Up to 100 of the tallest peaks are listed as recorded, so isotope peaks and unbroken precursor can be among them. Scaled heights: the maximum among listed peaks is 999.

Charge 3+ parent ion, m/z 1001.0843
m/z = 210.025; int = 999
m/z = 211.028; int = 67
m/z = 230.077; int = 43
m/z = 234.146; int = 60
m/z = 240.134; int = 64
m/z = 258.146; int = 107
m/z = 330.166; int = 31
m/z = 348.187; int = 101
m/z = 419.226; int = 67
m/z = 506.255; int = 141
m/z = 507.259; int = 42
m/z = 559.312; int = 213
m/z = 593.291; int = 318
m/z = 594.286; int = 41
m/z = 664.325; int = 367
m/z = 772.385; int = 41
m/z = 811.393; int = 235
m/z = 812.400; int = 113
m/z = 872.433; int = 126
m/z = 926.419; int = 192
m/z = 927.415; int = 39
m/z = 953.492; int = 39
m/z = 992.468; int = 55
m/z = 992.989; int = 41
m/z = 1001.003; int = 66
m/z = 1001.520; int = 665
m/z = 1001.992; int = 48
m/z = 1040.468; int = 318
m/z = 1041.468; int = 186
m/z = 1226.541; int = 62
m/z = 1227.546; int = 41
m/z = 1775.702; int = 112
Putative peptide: SIEKTPTDVNDDDDDDWNDFASSANSK
Chance of being right: 99%
Elemental formula: C123H181N33O55
Precursor error: -2.3 ppm
Share of listed intensity explained: 60%
Cleavages seen: 13 of 26
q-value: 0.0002
Precursor neutral mass: 3000.231 Da
Order not shown by the fragments: S1-E3, K4-T5, P6-D8, V9-D16, S26-K27
Annotation: 230.08 is internal ND | 234.15 is y2 | 240.13 is internal EK-H2O | 258.15 is internal EK | 330.17 is b3 | 348.19 is y3 | 419.23 is y4 | 506.26 is y5 | 507.26 is y5 isotope | 559.31 is b5 | 593.29 is y6 | 664.33 is y7 | 811.39 is y8 | 812.40 is y8 isotope | 872.43 is b8 | 926.42 is y9 | 927.42 is y9 isotope | 953.49 is b9-H2O | 1040.47 is y10 | 1041.47 is y10 isotope | 1226.54 is y11 | 1227.55 is y11 isotope | 1775.70 is b16

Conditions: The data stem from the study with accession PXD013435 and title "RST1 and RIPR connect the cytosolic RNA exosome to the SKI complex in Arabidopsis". Species sampled: Arabidopsis thaliana. The sample: strain: Col-0; material: flower buds. Proteins were proteolysed with trypsin. The measurements were made on Q Exactive.